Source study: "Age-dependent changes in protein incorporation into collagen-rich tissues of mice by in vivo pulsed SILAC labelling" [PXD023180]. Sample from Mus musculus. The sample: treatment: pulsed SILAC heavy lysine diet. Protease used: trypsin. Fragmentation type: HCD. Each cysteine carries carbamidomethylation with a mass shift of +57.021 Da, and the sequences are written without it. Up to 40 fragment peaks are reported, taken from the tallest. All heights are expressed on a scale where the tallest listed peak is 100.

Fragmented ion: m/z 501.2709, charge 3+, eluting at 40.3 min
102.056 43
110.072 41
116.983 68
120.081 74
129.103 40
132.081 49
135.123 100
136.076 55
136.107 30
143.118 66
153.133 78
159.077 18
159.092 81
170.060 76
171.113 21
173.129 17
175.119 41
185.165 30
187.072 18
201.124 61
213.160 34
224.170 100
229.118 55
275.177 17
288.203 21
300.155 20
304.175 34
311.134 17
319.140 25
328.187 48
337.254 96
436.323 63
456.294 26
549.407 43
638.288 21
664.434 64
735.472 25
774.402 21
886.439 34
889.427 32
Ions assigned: y1 = 153.133; y2 = 224.170; y3 = 337.254; y4 = 436.323; y5 = 549.407; y6 = 664.434; y7 = 735.472; b5 = 638.288; y1-H2O = 135.123; y1-NH3 = 136.107; b2-NH3 = 304.175; b5-NH3++ = 311.134; int. ADL = 300.155; int. DLV = 328.187; immonium E = 102.056; immonium W = 159.092
Peptide: WK(+6.02)DSDEADLVLAK(+6.02)
Chance of being right: 99%
Mods: a heavy SILAC label on K2 and a heavy SILAC label on K13 | Formula: C54[13C]12H104N16O23 | Theoretical neutral mass: 1500.7863 Da | Precursor mass error: +3.1 ppm | Share of listed intensity explained: 48% | Backbone bonds with an ion: 8 of 12 | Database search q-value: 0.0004 | Protein: Chromobox protein homolog 3 (Cbx3, P23198) | Location: 142-154 | Protein's organism: Mus musculus | Observed mass: 1500.791 Da | Order not shown by the fragments: W1-D5